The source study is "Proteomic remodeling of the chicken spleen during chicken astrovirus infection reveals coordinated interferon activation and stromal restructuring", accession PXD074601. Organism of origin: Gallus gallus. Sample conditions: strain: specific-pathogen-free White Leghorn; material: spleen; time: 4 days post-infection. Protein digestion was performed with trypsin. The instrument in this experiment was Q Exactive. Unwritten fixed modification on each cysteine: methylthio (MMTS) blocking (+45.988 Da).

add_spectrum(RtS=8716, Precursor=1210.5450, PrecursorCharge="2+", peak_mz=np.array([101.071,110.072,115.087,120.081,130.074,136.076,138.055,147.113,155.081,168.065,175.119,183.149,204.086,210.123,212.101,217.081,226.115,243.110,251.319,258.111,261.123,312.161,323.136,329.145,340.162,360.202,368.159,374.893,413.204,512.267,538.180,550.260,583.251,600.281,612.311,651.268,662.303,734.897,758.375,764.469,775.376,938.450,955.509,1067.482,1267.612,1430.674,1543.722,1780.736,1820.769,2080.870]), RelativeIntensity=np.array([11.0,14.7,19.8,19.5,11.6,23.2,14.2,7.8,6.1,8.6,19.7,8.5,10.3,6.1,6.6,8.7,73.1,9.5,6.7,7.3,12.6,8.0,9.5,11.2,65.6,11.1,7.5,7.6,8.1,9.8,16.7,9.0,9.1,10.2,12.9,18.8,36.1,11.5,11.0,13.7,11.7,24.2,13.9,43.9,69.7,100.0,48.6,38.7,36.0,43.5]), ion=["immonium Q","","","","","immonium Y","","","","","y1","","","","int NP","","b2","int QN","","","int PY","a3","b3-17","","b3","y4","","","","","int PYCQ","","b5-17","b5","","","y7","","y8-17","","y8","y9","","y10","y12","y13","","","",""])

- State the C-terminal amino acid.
  Arginine, i.e. R.

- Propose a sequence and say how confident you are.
  PQNPYCQLYTVEYLGNMAGGR
Estimated probability: 99%
Alternative assignments: n/a

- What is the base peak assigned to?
  m/z 1430.674 is y13: the last 13 residues (YTVEYLGNMAGGR), charge 1+.

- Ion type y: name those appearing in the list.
  y1, y4, y7, y8, y9, y10, y12 and y13.

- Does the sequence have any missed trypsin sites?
  None were missed.

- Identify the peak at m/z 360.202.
  The peak at m/z 360.202 belongs to y4, i.e. the last 4 residues (AGGR), charge 1+.